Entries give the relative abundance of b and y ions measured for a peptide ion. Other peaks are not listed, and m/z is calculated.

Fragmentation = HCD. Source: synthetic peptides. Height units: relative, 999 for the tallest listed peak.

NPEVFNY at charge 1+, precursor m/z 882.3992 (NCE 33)
182.081[20] <y1+>
212.103[829] <b2+>
296.124[80] <y2+>
341.146[999] <b3+>
440.214[390] <b4+>
443.193[40] <y3+>
542.261[60] <y4+>
587.282[80] <b5+>
701.325[30] <b6+>
768.356[50] <y6+>

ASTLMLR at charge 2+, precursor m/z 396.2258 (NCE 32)
159.076[160] <b2+>
175.119[320] <y1+>
260.124[20] <b3+>
266.667[70] <y4++>
288.203[250] <y2+>
419.243[999] <y3+>
532.328[769] <y4+>
633.375[569] <y5+>
720.407[220] <y6+>

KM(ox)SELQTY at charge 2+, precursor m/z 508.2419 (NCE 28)
182.081[999] <y1+>
283.129[839] <y2+>
367.181[140] <b6++>
417.705[170] <b7++>
492.212[190] <b4+>
605.296[619] <b5+>
733.355[759] <b6+>
834.403[250] <b7+>

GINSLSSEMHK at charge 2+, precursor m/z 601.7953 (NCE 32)
147.113[100] <y1+>
171.113[310] <b2+>
284.172[220] <y2+>
285.156[170] <b3+>
359.663[20] <y6++>
372.188[160] <b4+>
415.212[100] <y3+>
416.205[40] <y7++>
459.721[70] <y8++>
485.272[20] <b5+>
516.743[250] <y9++>
572.304[10] <b6+>
573.285[10] <y10++>
631.287[240] <y5+>
718.319[999] <y6+>
831.403[380] <y7+>
918.435[410] <y8+>
919.419[120] <b9+>
1032.478[509] <y9+>
1056.478[30] <b10+>